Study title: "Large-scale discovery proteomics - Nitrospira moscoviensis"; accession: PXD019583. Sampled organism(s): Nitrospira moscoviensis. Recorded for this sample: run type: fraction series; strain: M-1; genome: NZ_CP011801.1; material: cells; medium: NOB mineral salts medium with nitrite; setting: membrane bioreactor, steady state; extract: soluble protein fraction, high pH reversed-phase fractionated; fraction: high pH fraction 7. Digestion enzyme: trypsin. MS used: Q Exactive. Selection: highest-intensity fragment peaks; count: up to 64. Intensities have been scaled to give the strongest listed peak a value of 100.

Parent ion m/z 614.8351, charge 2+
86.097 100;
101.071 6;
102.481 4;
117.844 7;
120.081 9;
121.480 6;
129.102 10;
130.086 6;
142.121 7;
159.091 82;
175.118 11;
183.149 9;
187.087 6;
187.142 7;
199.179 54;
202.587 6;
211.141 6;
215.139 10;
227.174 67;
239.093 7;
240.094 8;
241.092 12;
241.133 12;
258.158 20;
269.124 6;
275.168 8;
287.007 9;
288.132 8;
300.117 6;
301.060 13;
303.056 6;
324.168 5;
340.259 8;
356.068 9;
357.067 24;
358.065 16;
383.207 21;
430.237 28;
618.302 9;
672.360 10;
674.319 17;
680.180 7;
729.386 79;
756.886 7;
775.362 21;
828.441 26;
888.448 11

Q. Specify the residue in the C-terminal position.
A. R, that is, arginine.

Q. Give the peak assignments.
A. immonium L/I (86.097), immonium W (159.091), y1 (175.118), a2 (187.142), b2 (215.139), int(TW) (288.132), b3-18 (383.207), y4 (430.237), y6 (672.360), y7 (729.386), y8 (828.441)

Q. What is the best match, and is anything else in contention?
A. LTWVGIEPASR (firm, 99%)

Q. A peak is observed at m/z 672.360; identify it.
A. Assignment for m/z 672.360: y6, i.e. the last 6 residues (IEPASR), charge 1+.

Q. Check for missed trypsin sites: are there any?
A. No site was missed.

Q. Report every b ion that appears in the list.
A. b2.

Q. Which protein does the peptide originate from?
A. Putative NADH-quinone oxidoreductase, subunit G (NITMOv2_0163, A0A0K2G6N0), residues 889 to 899.